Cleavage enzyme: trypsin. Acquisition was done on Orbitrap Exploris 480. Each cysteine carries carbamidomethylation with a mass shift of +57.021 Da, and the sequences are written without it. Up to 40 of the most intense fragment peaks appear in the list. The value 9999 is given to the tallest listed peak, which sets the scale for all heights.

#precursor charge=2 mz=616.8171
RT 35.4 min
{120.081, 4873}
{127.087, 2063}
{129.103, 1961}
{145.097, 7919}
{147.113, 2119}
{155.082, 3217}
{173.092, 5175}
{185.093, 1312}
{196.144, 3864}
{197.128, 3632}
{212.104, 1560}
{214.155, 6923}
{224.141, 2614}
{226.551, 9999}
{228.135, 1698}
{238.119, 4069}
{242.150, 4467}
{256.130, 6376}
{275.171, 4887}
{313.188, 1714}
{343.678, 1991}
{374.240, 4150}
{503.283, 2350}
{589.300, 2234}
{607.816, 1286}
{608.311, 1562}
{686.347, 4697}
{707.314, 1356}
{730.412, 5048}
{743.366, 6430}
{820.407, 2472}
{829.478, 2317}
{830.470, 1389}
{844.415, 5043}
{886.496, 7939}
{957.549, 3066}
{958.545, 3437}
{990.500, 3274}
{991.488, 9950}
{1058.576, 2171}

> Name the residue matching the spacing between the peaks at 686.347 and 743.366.
Here the gap is 57.019, a match for glycine (G) with its residue mass of 57.021.

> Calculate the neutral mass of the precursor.
First m/z − 1.00728, then × 2: 1231.620 Da.

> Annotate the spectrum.
991.488 y9, 214.155 a2, 743.366 y7, 256.130 int(TGP), 844.415 y8, 120.081 immonium F, 686.347 y6, 242.150 b2, 238.119 int(TGP-H2O), 224.141 b2-H2O, 589.300 y5, 343.678 y6++, 608.311 precursor-NH3++, 607.816 precursor-H2O++

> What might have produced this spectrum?
QIFTGPPESTR
Confidence: confident, 99%
Alternative assignments: none close
Apparently also in the isolation window: ATTAGVNLEVGAK, charge 2, m/z 615.84; its peaks: 147.113 y1, 173.092 b2, 275.171 y3, 374.240 y4, 503.283 y5, 730.412 y7, 829.478 y8, 886.496 y9